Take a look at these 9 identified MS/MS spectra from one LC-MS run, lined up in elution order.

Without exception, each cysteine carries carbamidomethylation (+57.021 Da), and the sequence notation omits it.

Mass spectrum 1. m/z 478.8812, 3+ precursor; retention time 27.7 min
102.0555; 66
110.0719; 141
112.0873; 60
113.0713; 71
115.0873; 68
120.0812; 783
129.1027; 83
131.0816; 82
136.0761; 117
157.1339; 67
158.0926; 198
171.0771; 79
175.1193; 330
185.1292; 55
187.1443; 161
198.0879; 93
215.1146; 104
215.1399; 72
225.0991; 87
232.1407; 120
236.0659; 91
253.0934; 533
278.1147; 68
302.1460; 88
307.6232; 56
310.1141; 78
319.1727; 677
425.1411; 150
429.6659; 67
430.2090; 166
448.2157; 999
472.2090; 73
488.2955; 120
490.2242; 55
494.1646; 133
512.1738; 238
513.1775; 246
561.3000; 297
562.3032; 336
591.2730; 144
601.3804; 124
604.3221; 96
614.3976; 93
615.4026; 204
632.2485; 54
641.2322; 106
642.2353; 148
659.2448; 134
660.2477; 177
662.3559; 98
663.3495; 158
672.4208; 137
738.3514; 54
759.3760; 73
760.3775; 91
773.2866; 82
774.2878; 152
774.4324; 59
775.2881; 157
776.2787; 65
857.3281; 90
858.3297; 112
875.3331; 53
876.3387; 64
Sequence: DHGDSFNTLESGR (99%)
Peak annotations:
102.0555; 66 (imm E)
110.0719; 141 (imm H)
112.0873; 60 (imm R-NH3)
113.0713; 71 (?)
115.0873; 68 (?)
120.0812; 783 (imm F)
129.1027; 83 (?)
131.0816; 82 (?)
136.0761; 117 (?)
157.1339; 67 (?)
158.0926; 198 (y1-NH3)
171.0771; 79 (?)
175.1193; 330 (y1)
185.1292; 55 (?)
187.1443; 161 (int. TL-CO)
198.0879; 93 (?)
215.1146; 104 (y2-NH3)
215.1399; 72 (int. TL)
225.0991; 87 (a2)
232.1407; 120 (y2)
236.0659; 91 (?)
253.0934; 533 (b2)
278.1147; 68 (?)
302.1460; 88 (y3-NH3)
307.6232; 56 (?)
310.1141; 78 (b3)
319.1727; 677 (y3)
425.1411; 150 (b4)
429.6659; 67 (?)
430.2090; 166 (y4-H2O)
448.2157; 999 (y4)
472.2090; 73 (?)
488.2955; 120 (?)
490.2242; 55 (?)
494.1646; 133 (b5-H2O)
512.1738; 238 (b5)
513.1775; 246 (?)
561.3000; 297 (y5)
562.3032; 336 (?)
591.2730; 144 (?)
601.3804; 124 (?)
604.3221; 96 (?)
614.3976; 93 (?)
615.4026; 204 (?)
632.2485; 54 (?)
641.2322; 106 (b6-H2O)
642.2353; 148 (?)
659.2448; 134 (b6)
660.2477; 177 (?)
662.3559; 98 (?)
663.3495; 158 (?)
672.4208; 137 (?)
738.3514; 54 (?)
759.3760; 73 (?)
760.3775; 91 (?)
773.2866; 82 (b7)
774.2878; 152 (?)
774.4324; 59 (?)
775.2881; 157 (?)
776.2787; 65 (?)
857.3281; 90 (?)
858.3297; 112 (?)
875.3331; 53 (?)
876.3387; 64 (?)

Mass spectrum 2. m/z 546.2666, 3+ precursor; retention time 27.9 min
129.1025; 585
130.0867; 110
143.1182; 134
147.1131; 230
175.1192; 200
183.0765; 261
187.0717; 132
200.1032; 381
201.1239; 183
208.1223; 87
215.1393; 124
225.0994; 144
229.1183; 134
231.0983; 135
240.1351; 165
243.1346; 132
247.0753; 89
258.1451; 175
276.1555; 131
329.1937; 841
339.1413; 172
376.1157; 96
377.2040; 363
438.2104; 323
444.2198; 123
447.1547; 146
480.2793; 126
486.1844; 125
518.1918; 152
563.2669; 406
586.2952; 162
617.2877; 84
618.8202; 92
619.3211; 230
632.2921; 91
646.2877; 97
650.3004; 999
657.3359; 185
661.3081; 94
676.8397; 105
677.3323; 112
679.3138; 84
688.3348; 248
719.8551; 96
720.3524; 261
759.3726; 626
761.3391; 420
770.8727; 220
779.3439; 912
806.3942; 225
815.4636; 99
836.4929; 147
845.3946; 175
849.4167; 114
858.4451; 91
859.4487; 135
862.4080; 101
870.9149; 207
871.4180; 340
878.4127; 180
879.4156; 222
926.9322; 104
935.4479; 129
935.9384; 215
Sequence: LKDMEAAVESGETEK (99%)
Peak annotations:
129.1025; 585 (y1-H2O)
130.0867; 110 (y1-NH3)
143.1182; 134 (?)
147.1131; 230 (y1)
175.1192; 200 (?)
183.0765; 261 (?)
187.0717; 132 (?)
200.1032; 381 (?)
201.1239; 183 (?)
208.1223; 87 (?)
215.1393; 124 (?)
225.0994; 144 (?)
229.1183; 134 (?)
231.0983; 135 (?)
240.1351; 165 (?)
243.1346; 132 (?)
247.0753; 89 (?)
258.1451; 175 (y2-H2O)
276.1555; 131 (y2)
329.1937; 841 (?)
339.1413; 172 (?)
376.1157; 96 (int. DME)
377.2040; 363 (y3)
438.2104; 323 (?)
444.2198; 123 (?)
447.1547; 146 (int. DMEA)
480.2793; 126 (?)
486.1844; 125 (?)
518.1918; 152 (?)
563.2669; 406 (y5)
586.2952; 162 (?)
617.2877; 84 (?)
618.8202; 92 (?)
619.3211; 230 (?)
632.2921; 91 (y6-H2O)
646.2877; 97 (?)
650.3004; 999 (y6)
657.3359; 185 (?)
661.3081; 94 (?)
676.8397; 105 (?)
677.3323; 112 (?)
679.3138; 84 (?)
688.3348; 248 (b6)
719.8551; 96 (?)
720.3524; 261 (?)
759.3726; 626 (b7)
761.3391; 420 (y7-H2O)
770.8727; 220 (?)
779.3439; 912 (y7)
806.3942; 225 (?)
815.4636; 99 (?)
836.4929; 147 (?)
845.3946; 175 (?)
849.4167; 114 (?)
858.4451; 91 (b8)
859.4487; 135 (?)
862.4080; 101 (?)
870.9149; 207 (?)
871.4180; 340 (?)
878.4127; 180 (y8)
879.4156; 222 (?)
926.9322; 104 (?)
935.4479; 129 (?)
935.9384; 215 (?)

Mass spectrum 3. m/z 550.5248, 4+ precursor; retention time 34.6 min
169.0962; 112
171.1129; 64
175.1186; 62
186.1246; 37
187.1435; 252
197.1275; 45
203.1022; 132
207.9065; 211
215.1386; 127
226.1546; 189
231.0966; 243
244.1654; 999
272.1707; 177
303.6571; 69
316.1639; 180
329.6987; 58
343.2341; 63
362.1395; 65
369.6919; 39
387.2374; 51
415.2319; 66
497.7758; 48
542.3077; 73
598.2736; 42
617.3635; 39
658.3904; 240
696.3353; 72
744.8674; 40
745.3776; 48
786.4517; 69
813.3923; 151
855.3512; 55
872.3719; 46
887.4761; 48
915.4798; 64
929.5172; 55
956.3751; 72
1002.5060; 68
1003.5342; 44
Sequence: ITEMVHNEDKSEGAPAFVPK (90%)
Peak annotations:
169.0962; 112 (int. AP)
171.1129; 64 (?)
175.1186; 62 (?)
186.1246; 37 (?)
187.1435; 252 (a2)
197.1275; 45 (b2-H2O)
203.1022; 132 (int. TE-CO)
207.9065; 211 (?)
215.1386; 127 (b2)
226.1546; 189 (y2-H2O)
231.0966; 243 (int. TE)
244.1654; 999 (y2)
272.1707; 177 (?)
303.6571; 69 (?)
316.1639; 180 (int. PAF)
329.6987; 58 (y6++)
343.2341; 63 (y3)
362.1395; 65 (int. TEM)
369.6919; 39 (?)
387.2374; 51 (?)
415.2319; 66 (int. PAFV)
497.7758; 48 (?)
542.3077; 73 (?)
598.2736; 42 (?)
617.3635; 39 (?)
658.3904; 240 (y6)
696.3353; 72 (?)
744.8674; 40 (y14++)
745.3776; 48 (?)
786.4517; 69 (y8)
813.3923; 151 (y15++)
855.3512; 55 (?)
872.3719; 46 (?)
887.4761; 48 (?)
915.4798; 64 (y9)
929.5172; 55 (?)
956.3751; 72 (?)
1002.5060; 68 (y10)
1003.5342; 44 (?)

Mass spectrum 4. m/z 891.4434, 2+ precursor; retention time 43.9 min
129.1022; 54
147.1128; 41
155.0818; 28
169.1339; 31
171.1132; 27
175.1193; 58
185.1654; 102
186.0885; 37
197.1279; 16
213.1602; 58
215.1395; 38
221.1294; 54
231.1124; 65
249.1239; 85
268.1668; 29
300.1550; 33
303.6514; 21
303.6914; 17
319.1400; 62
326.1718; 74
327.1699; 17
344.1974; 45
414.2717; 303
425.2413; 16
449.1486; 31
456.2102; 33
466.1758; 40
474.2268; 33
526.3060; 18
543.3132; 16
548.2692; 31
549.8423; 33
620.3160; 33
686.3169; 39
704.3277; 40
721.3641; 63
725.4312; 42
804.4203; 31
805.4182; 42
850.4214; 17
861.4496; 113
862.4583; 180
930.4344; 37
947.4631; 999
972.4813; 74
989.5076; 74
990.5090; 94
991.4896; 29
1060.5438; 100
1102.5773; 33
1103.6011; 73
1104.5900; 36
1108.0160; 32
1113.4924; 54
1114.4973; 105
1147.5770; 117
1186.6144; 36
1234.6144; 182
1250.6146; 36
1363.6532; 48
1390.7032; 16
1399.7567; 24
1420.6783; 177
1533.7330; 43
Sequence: FTIGESSIPETSLMNR (99%)
Peak annotations:
129.1022; 54 (?)
147.1128; 41 (?)
155.0818; 28 (?)
169.1339; 31 (?)
171.1132; 27 (int. IG)
175.1193; 58 (y1)
185.1654; 102 (?)
186.0885; 37 (?)
197.1279; 16 (int. TI-H2O)
213.1602; 58 (?)
215.1395; 38 (int. TI)
221.1294; 54 (a2)
231.1124; 65 (b2-H2O)
249.1239; 85 (b2)
268.1668; 29 (?)
300.1550; 33 (int. IGE)
303.6514; 21 (?)
303.6914; 17 (?)
319.1400; 62 (?)
326.1718; 74 (?)
327.1699; 17 (?)
344.1974; 45 (b3-H2O)
414.2717; 303 (?)
425.2413; 16 (?)
449.1486; 31 (?)
456.2102; 33 (?)
466.1758; 40 (?)
474.2268; 33 (y8++)
526.3060; 18 (?)
543.3132; 16 (?)
548.2692; 31 (b5)
549.8423; 33 (?)
620.3160; 33 (y5)
686.3169; 39 (?)
704.3277; 40 (b7-H2O)
721.3641; 63 (y6)
725.4312; 42 (?)
804.4203; 31 (?)
805.4182; 42 (?)
850.4214; 17 (y7)
861.4496; 113 (?)
862.4583; 180 (?)
930.4344; 37 (y8-NH3)
947.4631; 999 (y8)
972.4813; 74 (?)
989.5076; 74 (?)
990.5090; 94 (?)
991.4896; 29 (?)
1060.5438; 100 (y9)
1102.5773; 33 (?)
1103.6011; 73 (?)
1104.5900; 36 (?)
1108.0160; 32 (?)
1113.4924; 54 (?)
1114.4973; 105 (?)
1147.5770; 117 (y10)
1186.6144; 36 (?)
1234.6144; 182 (y11)
1250.6146; 36 (?)
1363.6532; 48 (y12)
1390.7032; 16 (?)
1399.7567; 24 (?)
1420.6783; 177 (y13)
1533.7330; 43 (y14)
Probable second peptide in the scan: VINGFM(+15.99)IQGGGFEPGLK/2 at m/z 890.46, with y1 = 147.1128 | b2 = 213.1602 | y4 = 414.2717 | y5 = 543.3132 | y8 = 804.4203 | y9 = 861.4496 | y10 = 989.5076

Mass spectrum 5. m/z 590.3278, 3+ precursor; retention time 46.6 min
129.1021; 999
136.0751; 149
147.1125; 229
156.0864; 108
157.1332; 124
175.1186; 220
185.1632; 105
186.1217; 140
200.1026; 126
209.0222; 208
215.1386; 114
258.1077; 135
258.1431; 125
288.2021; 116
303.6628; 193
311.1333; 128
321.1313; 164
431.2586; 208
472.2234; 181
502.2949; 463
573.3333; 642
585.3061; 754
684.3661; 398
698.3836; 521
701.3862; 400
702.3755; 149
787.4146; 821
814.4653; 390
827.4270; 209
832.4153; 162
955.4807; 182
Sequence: M(+15.99)PAGVLLEQLQAAGVQK (99%)
Peak annotations:
129.1021; 999 (y1-H2O)
136.0751; 149 (?)
147.1125; 229 (y1)
156.0864; 108 (?)
157.1332; 124 (?)
175.1186; 220 (?)
185.1632; 105 (?)
186.1217; 140 (?)
200.1026; 126 (int. QA)
209.0222; 208 (?)
215.1386; 114 (?)
258.1077; 135 (int. EQ)
258.1431; 125 (y2-NH3)
288.2021; 116 (?)
303.6628; 193 (?)
311.1333; 128 (?)
321.1313; 164 (?)
431.2586; 208 (y4)
472.2234; 181 (b5)
502.2949; 463 (y5)
573.3333; 642 (y6)
585.3061; 754 (b6)
684.3661; 398 (y7-NH3)
698.3836; 521 (b7)
701.3862; 400 (y7)
702.3755; 149 (?)
787.4146; 821 (?)
814.4653; 390 (y8)
827.4270; 209 (b8)
832.4153; 162 (?)
955.4807; 182 (b9)

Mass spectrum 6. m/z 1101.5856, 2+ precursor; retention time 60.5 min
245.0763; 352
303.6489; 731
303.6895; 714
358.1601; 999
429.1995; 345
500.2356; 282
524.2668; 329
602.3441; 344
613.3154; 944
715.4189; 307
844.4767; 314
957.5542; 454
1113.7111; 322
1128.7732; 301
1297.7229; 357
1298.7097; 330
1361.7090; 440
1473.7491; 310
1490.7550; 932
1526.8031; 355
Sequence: EDILAAVEGM(+15.99)TVLELNELVK (90%)
Peak annotations:
245.0763; 352 (b2)
303.6489; 731 (?)
303.6895; 714 (?)
358.1601; 999 (b3)
429.1995; 345 (?)
500.2356; 282 (?)
524.2668; 329 (b5-H2O)
602.3441; 344 (y5)
613.3154; 944 (b6)
715.4189; 307 (y6)
844.4767; 314 (y7)
957.5542; 454 (y8)
1113.7111; 322 (?)
1128.7732; 301 (?)
1297.7229; 357 (y12-CH4SO)
1298.7097; 330 (?)
1361.7090; 440 (y12)
1473.7491; 310 (y13-NH3)
1490.7550; 932 (y13)
1526.8031; 355 (?)

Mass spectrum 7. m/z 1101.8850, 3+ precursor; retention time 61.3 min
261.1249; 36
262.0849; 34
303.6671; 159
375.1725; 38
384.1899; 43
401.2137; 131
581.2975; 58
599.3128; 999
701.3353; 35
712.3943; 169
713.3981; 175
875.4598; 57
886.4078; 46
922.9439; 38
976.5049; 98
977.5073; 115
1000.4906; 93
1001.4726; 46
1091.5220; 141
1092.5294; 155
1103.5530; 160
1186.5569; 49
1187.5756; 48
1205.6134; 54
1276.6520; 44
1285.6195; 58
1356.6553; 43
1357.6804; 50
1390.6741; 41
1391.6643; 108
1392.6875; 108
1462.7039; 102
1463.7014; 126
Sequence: LALEGDTGELGEVAIM(+15.99)NLADALDTYIPTPER (90%)
Peak annotations:
261.1249; 36 (int. IM(+15.99))
262.0849; 34 (int. M(+15.99)N)
303.6671; 159 (?)
375.1725; 38 (?)
384.1899; 43 (y3-NH3)
401.2137; 131 (y3)
581.2975; 58 (b6-H2O)
599.3128; 999 (y5)
701.3353; 35 (?)
712.3943; 169 (y6)
713.3981; 175 (?)
875.4598; 57 (y7)
886.4078; 46 (b9)
922.9439; 38 (?)
976.5049; 98 (y8)
977.5073; 115 (y8 13C)
1000.4906; 93 (?)
1001.4726; 46 (?)
1091.5220; 141 (y9)
1092.5294; 155 (y9 13C)
1103.5530; 160 (?)
1186.5569; 49 (?)
1187.5756; 48 (y10-NH3)
1205.6134; 54 (?)
1276.6520; 44 (?)
1285.6195; 58 (?)
1356.6553; 43 (?)
1357.6804; 50 (?)
1390.6741; 41 (y12)
1391.6643; 108 (?)
1392.6875; 108 (?)
1462.7039; 102 (?)
1463.7014; 126 (?)

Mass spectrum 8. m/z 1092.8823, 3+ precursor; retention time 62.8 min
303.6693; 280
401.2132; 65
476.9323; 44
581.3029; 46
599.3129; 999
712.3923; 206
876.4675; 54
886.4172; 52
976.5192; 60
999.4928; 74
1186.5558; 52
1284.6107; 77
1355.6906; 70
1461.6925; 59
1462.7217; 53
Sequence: LALEGDTGELGEVAIM(+15.99)SLADALDTYIPTPER (90%)
Peak annotations:
303.6693; 280 (?)
401.2132; 65 (y3)
476.9323; 44 (?)
581.3029; 46 (b6-H2O)
599.3129; 999 (b6)
712.3923; 206 (y6)
876.4675; 54 (?)
886.4172; 52 (b9)
976.5192; 60 (y8)
999.4928; 74 (b10)
1186.5558; 52 (?)
1284.6107; 77 (b13)
1355.6906; 70 (b14)
1461.6925; 59 (?)
1462.7217; 53 (?)

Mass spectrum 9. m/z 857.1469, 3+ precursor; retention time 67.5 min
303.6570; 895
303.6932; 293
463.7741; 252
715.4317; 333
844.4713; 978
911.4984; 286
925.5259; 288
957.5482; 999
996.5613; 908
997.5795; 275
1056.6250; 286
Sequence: AIAKEDILAAVEGMTVLELNELVK (90%)
Peak annotations:
303.6570; 895 (?)
303.6932; 293 (?)
463.7741; 252 (?)
715.4317; 333 (y6)
844.4713; 978 (y7)
911.4984; 286 (?)
925.5259; 288 (b9)
957.5482; 999 (y8)
996.5613; 908 (b10)
997.5795; 275 (?)
1056.6250; 286 (y9)

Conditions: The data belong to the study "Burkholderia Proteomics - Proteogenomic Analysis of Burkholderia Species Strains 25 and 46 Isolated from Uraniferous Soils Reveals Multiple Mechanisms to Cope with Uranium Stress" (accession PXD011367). Organism: Burkholderia sp. H5.7(2011). Two Burkholderia strains isolated from uranium-contaminated soil were grown in microcosms with or without uranyl nitrate to study how they cope with uranium stress. Cell proteomes from treated and untreated cultures at day 1, the time of maximum uranium depletion, were compared by label-free shotgun proteomics alongside genome sequencing. Sample conditions: strain: SRS-46; genome: SAMN08567954; material: cells; treatment: untreated (no uranium); dose: 0 µM uranium; time: 1 day; medium: 4 M medium with 0.04% yeast extract. Protein cleavage by trypsin. Analysis was carried out on Q Exactive.